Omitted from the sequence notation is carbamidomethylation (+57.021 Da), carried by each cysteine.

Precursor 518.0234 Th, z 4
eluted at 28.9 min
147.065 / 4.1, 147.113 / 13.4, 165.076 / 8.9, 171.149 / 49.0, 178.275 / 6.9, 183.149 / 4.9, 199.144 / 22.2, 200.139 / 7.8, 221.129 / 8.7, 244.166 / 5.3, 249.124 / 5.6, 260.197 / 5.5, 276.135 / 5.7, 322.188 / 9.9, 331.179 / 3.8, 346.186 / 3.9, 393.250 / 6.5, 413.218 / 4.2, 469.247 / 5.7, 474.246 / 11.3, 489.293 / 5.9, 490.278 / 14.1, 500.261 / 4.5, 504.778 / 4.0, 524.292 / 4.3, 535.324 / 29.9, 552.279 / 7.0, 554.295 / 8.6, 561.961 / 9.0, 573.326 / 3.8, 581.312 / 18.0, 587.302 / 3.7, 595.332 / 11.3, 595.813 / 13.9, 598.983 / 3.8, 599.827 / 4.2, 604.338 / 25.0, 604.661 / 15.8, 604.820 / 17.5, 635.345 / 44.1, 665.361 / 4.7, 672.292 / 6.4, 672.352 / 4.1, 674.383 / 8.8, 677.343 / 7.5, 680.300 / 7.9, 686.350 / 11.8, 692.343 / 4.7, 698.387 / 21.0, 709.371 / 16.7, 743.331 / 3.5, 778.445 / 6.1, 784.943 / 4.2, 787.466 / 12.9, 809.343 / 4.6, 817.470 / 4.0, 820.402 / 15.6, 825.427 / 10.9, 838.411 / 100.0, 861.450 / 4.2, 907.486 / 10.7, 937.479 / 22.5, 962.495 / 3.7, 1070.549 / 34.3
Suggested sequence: KYSHHRNIATYYGAFIK (prob. 90%)
Modified residues: none
Chemical formula: C97H141N27O24
Explained intensity: 18%
Peaks accounted for: 147.113 y1; 260.197 y2; 346.186 b8+++; 535.324 y5; 554.295 b9++; 595.813 b10-H2O++; 604.820 b10++; 677.343 b11-H2O++; 686.350 b11++; 698.387 y6; 861.450 y7; 962.495 y8

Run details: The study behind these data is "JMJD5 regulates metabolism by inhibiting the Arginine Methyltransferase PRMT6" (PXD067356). Species in the dataset: Homo sapiens and Mus musculus. Sample conditions: genotype: JMJD5 wild type. Cleaved with trypsin. Spectra were recorded on Orbitrap Fusion Lumos using HCD fragmentation.